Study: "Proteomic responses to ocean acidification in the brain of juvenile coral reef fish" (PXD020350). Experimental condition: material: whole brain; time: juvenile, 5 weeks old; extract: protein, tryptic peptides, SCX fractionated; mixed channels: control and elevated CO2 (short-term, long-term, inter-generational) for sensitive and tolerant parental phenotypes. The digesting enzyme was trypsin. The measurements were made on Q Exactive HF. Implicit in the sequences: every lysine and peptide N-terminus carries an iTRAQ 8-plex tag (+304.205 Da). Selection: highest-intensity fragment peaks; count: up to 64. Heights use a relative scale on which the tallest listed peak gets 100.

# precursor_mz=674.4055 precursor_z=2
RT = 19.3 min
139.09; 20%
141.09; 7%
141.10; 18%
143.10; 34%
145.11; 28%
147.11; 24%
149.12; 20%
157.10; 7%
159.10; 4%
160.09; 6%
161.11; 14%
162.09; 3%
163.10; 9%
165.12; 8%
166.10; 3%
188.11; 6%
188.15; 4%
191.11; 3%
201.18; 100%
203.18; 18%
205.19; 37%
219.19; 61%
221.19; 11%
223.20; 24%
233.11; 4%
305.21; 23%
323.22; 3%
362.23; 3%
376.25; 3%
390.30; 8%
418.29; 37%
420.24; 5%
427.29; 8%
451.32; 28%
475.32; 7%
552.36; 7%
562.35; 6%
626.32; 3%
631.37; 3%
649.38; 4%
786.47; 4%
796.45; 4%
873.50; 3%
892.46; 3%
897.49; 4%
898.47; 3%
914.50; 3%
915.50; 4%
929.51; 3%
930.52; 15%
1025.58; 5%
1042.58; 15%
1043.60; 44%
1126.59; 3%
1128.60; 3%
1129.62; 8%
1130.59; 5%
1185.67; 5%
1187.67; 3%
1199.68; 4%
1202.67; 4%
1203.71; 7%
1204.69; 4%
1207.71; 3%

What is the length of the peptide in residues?
7 residues.

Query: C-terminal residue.
The residue is lysine (K).

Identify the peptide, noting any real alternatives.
{"LGSSFTK": "99%"}

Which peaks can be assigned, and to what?
418.29 b1
451.32 y1
305.21 tag ion
930.52 y6
390.30 a1
475.32 b2
552.36 y2
562.35 b3
649.38 b4
786.47 y4
897.49 b6
796.45 b5
873.50 y5
631.37 b4-H2O

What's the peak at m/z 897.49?
At m/z 897.49: b6, corresponding to the first 6 residues (LGSSFT), charge 1+.